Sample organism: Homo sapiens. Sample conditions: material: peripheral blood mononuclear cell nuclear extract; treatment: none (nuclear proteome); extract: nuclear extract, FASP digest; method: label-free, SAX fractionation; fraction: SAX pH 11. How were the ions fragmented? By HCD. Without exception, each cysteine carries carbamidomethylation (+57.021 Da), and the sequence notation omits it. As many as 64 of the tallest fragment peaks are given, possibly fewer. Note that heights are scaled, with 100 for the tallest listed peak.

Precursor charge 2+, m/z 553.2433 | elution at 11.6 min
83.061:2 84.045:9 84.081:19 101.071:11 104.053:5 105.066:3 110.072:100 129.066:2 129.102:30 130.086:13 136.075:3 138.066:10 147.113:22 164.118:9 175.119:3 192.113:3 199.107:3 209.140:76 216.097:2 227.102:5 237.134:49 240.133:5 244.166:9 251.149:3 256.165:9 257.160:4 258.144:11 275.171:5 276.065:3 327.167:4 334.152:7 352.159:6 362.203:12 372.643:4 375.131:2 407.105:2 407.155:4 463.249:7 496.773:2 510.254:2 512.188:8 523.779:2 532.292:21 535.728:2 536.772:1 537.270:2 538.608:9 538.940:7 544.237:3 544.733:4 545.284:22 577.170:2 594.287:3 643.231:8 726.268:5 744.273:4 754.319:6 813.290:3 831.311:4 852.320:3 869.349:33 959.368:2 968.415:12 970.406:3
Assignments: 147.11 y1 +K; 275.17 y2 +Q; 362.20 y3 +S; 463.25 y4 +T; 594.29 y5 +M; 754.32 y6 +C; 869.35 y7 +D; 968.42 y8 +V; 237.13 b2 +HV; 352.16 b3 +D; 512.19 b4 +C; 643.23 b5 +M; 744.27 b6 +T; 372.64 b6^2+; 831.31 b7 +S; 959.37 b8 +Q; 129.10 y1-H2O; 130.09 y1-NH3; 257.16 y2-H2O; 258.14 y2-NH3; 852.32 y7-NH3; 334.15 b3-H2O; 726.27 b6-H2O; 813.29 b7-H2O; 407.16 b7-H2O^2+; 209.14 a2; 544.24 precursor-H2O^2+; 544.73 precursor-NH3^2+; 216.10 int SQ; 276.07 int DC; 375.13 int VDC; 407.11 int DCM; 84.05 imm Q-NH3; 84.08 imm K-NH3; 101.07 imm Q; 104.05 imm M; 110.07 imm H
Rank 1: HVDCMTSQK
Match confidence: 99%
Mods: only the fixed ones
Mass error: +2.6 ppm
Protein match: Multifunctional protein CAD (CAD, P27708)
Residues: 1452-1460
Observed mass: 1104.472 Da